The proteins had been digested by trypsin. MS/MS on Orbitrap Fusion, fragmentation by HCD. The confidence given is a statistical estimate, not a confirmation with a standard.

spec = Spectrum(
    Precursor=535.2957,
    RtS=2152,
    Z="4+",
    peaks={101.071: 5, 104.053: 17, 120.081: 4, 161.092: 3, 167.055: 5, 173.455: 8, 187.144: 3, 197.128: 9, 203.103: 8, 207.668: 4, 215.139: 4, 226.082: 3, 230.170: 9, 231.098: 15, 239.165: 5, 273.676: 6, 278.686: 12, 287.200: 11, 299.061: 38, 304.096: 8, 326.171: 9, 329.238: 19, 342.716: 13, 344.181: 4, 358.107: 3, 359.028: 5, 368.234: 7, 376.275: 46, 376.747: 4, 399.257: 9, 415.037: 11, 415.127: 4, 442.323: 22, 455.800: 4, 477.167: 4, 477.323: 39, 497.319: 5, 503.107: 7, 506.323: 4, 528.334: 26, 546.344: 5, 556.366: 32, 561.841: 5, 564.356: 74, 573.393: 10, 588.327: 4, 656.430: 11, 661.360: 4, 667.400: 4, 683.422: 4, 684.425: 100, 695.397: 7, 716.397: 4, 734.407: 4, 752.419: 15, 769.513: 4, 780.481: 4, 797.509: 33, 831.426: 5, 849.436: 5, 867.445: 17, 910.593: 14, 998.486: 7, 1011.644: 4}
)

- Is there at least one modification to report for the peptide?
  Yes, the peptide bears a TMT 6/10/11-plex tag on the N-terminus and a TMT 6/10/11-plex tag on K15.

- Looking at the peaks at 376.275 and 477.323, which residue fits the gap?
  Observed 101.048, residue mass 101.048, matched to threonine (T).

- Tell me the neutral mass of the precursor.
  2137.154 Da, which is the difference m/z − 1.00728 multiplied by 4.

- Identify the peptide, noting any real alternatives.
  [TMT6plex]-VINQILTEMDGMSTK[TMT6plex]
Estimated confidence: 99%

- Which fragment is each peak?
  684.425	b4
564.356	y3
376.275	y1
477.323	y2
797.509	b5
556.366	b3
442.323	b2
329.238	b1
867.445	y6
104.053	immonium M
752.419	y5
231.098	int. TE
910.593	b6
656.430	a4
326.171	int. LTE-H2O
230.170	cleaved tag
197.128	int. LT-H2O
203.103	int. TE-CO
304.096	int. MDG
998.486	y7
695.397	y4
273.676	y3-H2O²⁺
101.071	immonium Q
546.344	y3-H2O
239.165	y2²⁺
849.436	y6-H2O
734.407	y5-H2O
667.400	b4-NH3
477.167	int. TEMD
344.181	int. LTE
769.513	a5
780.481	b5-NH3
215.139	int. LT
1011.644	b7
187.144	int. LT-CO

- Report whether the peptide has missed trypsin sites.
  Zero.

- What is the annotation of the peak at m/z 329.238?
  m/z 329.238, ion b1, the first residue (V), charge 1+.

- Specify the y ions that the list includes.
  y1, y2, y3, y4, y5, y6 and y7.

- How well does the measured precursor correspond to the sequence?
  Theoretical m/z 535.2955; mass error +0.4 ppm.